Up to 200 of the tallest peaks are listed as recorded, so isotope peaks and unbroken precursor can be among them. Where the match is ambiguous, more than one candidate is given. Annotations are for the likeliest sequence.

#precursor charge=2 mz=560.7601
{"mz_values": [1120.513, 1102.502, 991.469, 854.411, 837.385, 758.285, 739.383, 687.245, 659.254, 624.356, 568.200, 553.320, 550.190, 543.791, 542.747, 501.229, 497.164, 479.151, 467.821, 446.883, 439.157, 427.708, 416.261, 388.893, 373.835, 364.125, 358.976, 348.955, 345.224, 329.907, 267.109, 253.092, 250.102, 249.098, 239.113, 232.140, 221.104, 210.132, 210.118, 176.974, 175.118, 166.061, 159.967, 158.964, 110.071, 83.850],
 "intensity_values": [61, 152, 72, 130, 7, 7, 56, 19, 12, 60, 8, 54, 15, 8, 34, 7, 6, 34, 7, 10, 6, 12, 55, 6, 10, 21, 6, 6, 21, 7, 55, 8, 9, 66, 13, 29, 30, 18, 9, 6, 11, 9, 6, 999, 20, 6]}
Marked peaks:
175.118  y(1) +R
232.140  y(2) +G
345.224  y(3) +I
416.261  y(4) +A
553.320  y(5) +H
624.356  y(6) +A
739.383  y(7) +D
854.411  y(8) +D
427.708  y(8)(2+)
991.469  y(9) +H
267.109  b(2) +EH
497.164  b(4) +DD
568.200  b(5) +A
837.385  y(8)-NH3
249.098  b(2)-H2O
364.125  b(3)-H2O
479.151  b(4)-H2O
550.190  b(5)-H2O
687.245  b(6)-H2O
758.285  b(7)-H2O
239.113  a(2)
1120.513  parent
439.157  internal HDDA
110.071  H immonium
250.102  b(2)-H2O M+1
First choice: EHDDAHAIGR - 99%
Theoretical neutral mass: 1119.5057 Da | Precursor mass error: -0.1 ppm | Share of listed intensity explained: 39% | Protein match: DUF2070 domain-containing protein (NCAV_0774, A0A2K5AQQ2) | Order not shown by the fragments: none

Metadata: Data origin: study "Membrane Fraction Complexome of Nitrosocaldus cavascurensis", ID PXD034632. Sample from Candidatus Nitrosocaldus cavascurensis. The study investigates the subunit composition of the archaeal ammonia monooxygenase (AMO) complex using blue-native PAGE complexome profiling of membrane protein complexes. This dataset covers the thermophilic ammonia-oxidizing archaeon Nitrosocaldus cavascurensis, grown as a bioreactor batch culture; selected gel bands from one membrane preparation were analysed by mass spectrometry. The sample: material: cell membrane fraction; medium: freshwater medium with 1 mM ammonium chloride and 1 mM pyruvate; setting: bioreactor batch culture at 68 °C, pH 7.0; extract: n-dodecyl-beta-D-maltoside solubilized membrane proteins, blue-native PAGE gel bands. Digested with trypsin. Run on Q Exactive HF. Where isotope peaks gave a fragment's charge, it was converted to its singly charged m/z.